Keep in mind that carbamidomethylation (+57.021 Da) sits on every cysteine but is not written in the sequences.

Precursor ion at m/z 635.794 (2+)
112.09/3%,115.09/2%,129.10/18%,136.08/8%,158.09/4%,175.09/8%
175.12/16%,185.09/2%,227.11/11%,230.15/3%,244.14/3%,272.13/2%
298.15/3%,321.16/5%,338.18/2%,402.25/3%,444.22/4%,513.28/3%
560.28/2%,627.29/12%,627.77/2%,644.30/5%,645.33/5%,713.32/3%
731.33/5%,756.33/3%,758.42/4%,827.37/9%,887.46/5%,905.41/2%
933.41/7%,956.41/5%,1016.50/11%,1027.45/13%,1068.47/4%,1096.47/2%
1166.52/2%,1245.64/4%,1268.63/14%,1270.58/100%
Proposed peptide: SRAEAESW[+15.9949]YR [fairly confident]
Modifications: oxidation on W8
Elemental formula: C54H79N17O19
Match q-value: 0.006
Observed mass: 1269.573 Da
Identified fragments:
* 112.09 = imm. R-NH3
* 136.08 = imm. Y
* 158.09 = y1-NH3
* 175.12 = y1
* 227.11 = b2-NH3
* 244.14 = b2
* 298.15 = b3-NH3
* 321.16 = y2-NH3
* 338.18 = y2
* 444.22 = b4
* 627.29 = y4
* 644.30 = b6
* 713.32 = b7-H2O
* 731.33 = b7
* 756.33 = y5
* 827.37 = y6
* 905.41 = a8
* 933.41 = b8
* 956.41 = y7
* 1027.45 = y8
* 1068.47 = a9
* 1096.47 = b9
* 1166.52 = y9-NH3
* 1270.58 = prec

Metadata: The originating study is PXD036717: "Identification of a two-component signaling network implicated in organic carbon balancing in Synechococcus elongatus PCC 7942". The sample analysed here came from Synechococcus elongatus PCC 7942 = FACHB-805. Conditions of this sample: strain: PCC 7942; material: cells; genotype: sucrose export strain (CscB-SPS); extract: streptavidin-enriched biotinylated proteins; comparison: RpaA-APEX2 bait versus parent strain without fusion. Protein cleavage by trypsin. Data were collected on Q Exactive. Fragment m/z values are singly charged equivalents where a charge could be assigned, and as recorded otherwise.